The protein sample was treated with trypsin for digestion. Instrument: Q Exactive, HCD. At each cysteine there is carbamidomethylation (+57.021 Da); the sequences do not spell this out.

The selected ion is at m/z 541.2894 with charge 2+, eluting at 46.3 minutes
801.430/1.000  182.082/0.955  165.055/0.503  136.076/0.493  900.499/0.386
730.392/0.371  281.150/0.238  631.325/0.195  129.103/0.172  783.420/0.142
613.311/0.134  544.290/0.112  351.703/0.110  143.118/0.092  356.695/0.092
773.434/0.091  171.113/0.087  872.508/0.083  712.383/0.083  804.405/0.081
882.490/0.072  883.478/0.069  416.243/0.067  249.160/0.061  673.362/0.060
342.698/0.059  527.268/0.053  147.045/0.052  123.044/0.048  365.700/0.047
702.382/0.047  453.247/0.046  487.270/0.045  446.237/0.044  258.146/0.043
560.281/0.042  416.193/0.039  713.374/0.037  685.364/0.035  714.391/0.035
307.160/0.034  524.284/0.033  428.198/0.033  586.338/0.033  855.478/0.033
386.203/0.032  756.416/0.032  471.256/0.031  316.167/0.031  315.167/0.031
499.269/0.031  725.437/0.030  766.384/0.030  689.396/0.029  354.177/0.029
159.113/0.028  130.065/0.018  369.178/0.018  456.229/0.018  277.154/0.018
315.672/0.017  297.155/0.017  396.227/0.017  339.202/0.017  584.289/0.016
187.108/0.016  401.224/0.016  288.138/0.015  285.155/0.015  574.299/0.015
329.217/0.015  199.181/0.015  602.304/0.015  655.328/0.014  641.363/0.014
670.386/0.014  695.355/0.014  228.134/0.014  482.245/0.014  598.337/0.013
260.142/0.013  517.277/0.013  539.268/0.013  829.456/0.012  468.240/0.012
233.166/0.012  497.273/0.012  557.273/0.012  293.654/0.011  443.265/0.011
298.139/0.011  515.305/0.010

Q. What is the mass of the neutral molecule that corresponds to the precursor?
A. That works out to 1080.564 Da: (m/z − 1.00728) × 2.

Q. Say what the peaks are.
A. y1 (182.082) | y2 (281.150) | b2 (260.142) | b5 (544.290) | b6 (631.325) | b6²⁺ (316.167) | b7 (730.392) | b7²⁺ (365.700) | b8 (801.430) | b9 (900.499) | b5-NH3 (527.268) | b6-H2O (613.311) | b6-H2O²⁺ (307.160) | b7-H2O (712.383) | b7-H2O²⁺ (356.695) | b8-H2O (783.420) | b9-H2O (882.490) | b9-NH3 (883.478) | a8 (773.434) | a9 (872.508) | internal-VA-CO (143.118) | internal-SV-CO (159.113) | internal-VA (171.113) | internal-SV (187.108) | internal-VQ (228.134) | internal-SVA (258.146) | internal-GVQ (285.155) | internal-MGV (288.138) | internal-VQS-H2O (297.155) | internal-VQS (315.167) | internal-QSVA (386.203) | immonium Y (136.076)

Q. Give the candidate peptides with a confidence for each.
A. KMGVQSVAVY
Posterior probability: 99%

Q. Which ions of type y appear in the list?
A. y1 and y2.

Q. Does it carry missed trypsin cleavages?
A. The enzyme failed to cut after K1, giving a count of 1.

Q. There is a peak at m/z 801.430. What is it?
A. m/z 801.430 is labelled b8, which refers to the first 8 residues (KMGVQSVA), charge 1+.